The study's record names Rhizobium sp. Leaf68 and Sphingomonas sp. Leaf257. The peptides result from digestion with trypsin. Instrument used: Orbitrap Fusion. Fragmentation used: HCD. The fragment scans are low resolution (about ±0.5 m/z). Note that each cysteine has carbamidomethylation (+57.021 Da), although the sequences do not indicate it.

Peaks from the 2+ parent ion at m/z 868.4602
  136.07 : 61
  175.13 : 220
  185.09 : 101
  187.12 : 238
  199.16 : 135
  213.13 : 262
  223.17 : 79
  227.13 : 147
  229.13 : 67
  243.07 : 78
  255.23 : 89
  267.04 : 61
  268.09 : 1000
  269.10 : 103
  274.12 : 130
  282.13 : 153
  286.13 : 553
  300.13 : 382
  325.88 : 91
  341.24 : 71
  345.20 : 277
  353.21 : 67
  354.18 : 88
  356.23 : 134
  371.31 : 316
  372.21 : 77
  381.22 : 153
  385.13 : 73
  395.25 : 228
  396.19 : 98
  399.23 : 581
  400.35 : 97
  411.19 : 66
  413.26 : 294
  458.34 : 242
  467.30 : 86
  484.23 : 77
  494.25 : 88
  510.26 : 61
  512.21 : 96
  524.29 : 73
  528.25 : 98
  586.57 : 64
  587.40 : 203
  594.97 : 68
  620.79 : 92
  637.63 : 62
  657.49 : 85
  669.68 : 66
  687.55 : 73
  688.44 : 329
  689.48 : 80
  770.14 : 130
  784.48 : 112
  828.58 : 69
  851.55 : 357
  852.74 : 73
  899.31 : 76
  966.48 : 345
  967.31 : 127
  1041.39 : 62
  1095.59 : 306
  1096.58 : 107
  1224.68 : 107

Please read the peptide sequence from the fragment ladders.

The neutral mass calculated from the precursor m/z 868.4602 and charge 2+ is 1734.906 Da.

Reading the y ions from the C-terminus, with water plus a proton (19.018) as the start:
y1 175.13: +156.11 = R
y2 274.12: +98.99 = V
y3 345.20: +71.08 = A
y4 458.34: +113.14 = L/I
y5 587.40: +129.06 = E
y6 688.44: +101.04 = T
y7 851.55: +163.11 = Y
y8 966.48: +114.93 = D
y9 1095.59: +129.11 = E
y10 1224.68: +129.09 = E
Intact peptide (MH+) less the final y ion: 511.23 = a gap that this step does not resolve

With a proton (1.007) as the starting point, the b ladder from the N-terminus reads:
b ion 187.12: +186.11 = a gap, perhaps W, or A + D, or E + G, or S + V
b ion 286.13: +99.01 = V
b ion 399.23: +113.10 = L/I
b ion 512.21: +112.98 = L/I

So far the sequence reads <186.11>VLLEEDYTELAVR, with masses in place of the unread parts. I and L are not distinguished.

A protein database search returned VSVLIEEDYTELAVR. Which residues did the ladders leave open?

- VS: calculated 186.100, observed 186.11
Calculated mass 1734.904 Da; observed 1734.906 Da.

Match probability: 99%
Matched peaks: Imm-Y 136.07, y1 175.13, b2 187.12, b3-H2O 268.09, y2 274.12, b3 286.13, y3 345.20, a4 371.31, b4-H2O 381.22, b4 399.23, b4 iso1 400.35, y4 458.34, b5-H2O 494.25, b5 512.21, y5 587.40, y6 688.44, y6 iso1 689.48, y7 851.55, y7 iso1 852.74, y8 966.48, y8 iso1 967.31, y9 1095.59, y9 iso1 1096.58, y10 1224.68